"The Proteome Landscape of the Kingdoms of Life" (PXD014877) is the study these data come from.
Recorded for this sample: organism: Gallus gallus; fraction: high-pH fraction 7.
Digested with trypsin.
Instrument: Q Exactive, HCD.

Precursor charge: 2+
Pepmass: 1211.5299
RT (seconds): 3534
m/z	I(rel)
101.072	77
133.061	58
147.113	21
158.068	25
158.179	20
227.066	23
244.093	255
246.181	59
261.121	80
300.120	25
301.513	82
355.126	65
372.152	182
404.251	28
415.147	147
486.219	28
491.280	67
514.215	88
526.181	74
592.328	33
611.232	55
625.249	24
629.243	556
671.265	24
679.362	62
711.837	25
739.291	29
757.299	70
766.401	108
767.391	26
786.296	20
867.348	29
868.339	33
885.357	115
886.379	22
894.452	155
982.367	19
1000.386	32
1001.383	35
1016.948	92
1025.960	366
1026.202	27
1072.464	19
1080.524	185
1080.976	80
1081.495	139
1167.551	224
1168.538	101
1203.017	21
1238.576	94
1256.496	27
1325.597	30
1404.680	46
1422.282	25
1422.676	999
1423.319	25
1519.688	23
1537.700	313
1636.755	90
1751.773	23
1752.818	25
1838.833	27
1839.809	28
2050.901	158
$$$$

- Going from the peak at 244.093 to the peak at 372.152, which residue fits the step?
  Delta = 128.059; match: glutamine (Q) (residue mass 128.059).

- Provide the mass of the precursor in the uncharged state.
  The neutral mass is 2421.045 Da, from (m/z − 1.00728) × 2.

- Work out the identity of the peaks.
  imm. Q = 101.07, y1+ = 147.11, b2-NH3+ = 227.07, b2+ = 244.09, y2+ = 246.18, int PDS = 300.12, b3-NH3+ = 355.13, b3+ = 372.15, y4+ = 404.25, int PDSD = 415.15, y5+ = 491.28, int PDSDV = 514.22, y6+ = 592.33, int PDSDVD = 629.24, b6+ = 671.27, y7+ = 679.36, y16++ = 711.84, y8+ = 766.40, b7+ = 786.30, b8-H2O+ = 867.35, b8-NH3+ = 868.34, b8+ = 885.36, y10+ = 894.45, b9-H2O+ = 982.37, b9+ = 1000.39, b9+ isotope = 1001.38, y22-H2O++ = 1016.95, y22++ = 1025.96, y12+ = 1080.52, y23-H2O++ = 1080.98, y13+ = 1167.55, precursor-NH3++ = 1203.02, y14+ = 1238.58, y15+ = 1325.60, y16-H2O+ = 1404.68, y16+ = 1422.68, y17-H2O+ = 1519.69, y17+ = 1537.70, y18+ = 1636.76, y19+ = 1751.77, y20+ = 1838.83, y22+ = 2050.90

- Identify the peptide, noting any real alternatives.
  DQQPDSDVDPSASGEGASSTSSAVK
Chance of being right: 0.99